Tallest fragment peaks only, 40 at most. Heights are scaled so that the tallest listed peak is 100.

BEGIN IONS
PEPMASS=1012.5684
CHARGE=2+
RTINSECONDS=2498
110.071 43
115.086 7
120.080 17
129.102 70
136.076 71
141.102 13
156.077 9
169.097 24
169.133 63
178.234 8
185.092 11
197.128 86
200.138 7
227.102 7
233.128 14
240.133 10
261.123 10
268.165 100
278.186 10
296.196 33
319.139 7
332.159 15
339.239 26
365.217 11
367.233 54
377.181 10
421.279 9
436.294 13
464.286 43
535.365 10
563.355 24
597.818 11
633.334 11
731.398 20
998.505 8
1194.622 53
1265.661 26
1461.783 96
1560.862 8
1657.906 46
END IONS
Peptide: VPVAPVPVAPVANQAYIRY
Estimated confidence: very likely
Lower-ranked matches: nothing close
Modified residues: none; Formula: C96H150N24O24; Calculated monoisotopic mass: 2023.1255 Da; Bonds covered: 8 of 18; Taxon: Diaphorina citri; Measured neutral mass: 2023.122 Da; Order not fixed by the main ion series: V1-P2, P7-V8, P10-V11, A12-Y19
Assignments: Y immonium (136.076), int(AP-CO) (141.102), int(AP) (169.097), a2 (169.133), b2 (197.128), int(PVA) (268.165), b3-H2O (278.186), b3 (296.196), a4 (339.239), int(PVAP) (365.217), b4 (367.233), a5 (436.294), b5 (464.286), b6 (563.355), y10²⁺ (597.818), y11²⁺ (633.334), y13²⁺ (731.398), y8 (998.505), y10 (1194.622), y11 (1265.661), y13 (1461.783), y14 (1560.862), y15 (1657.906)

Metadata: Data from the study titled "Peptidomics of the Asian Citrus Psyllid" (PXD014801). Material from Diaphorina citri was analysed. The spectra come from peptides that were not subjected to protease digestion. Analysis was carried out on Orbitrap Fusion Lumos.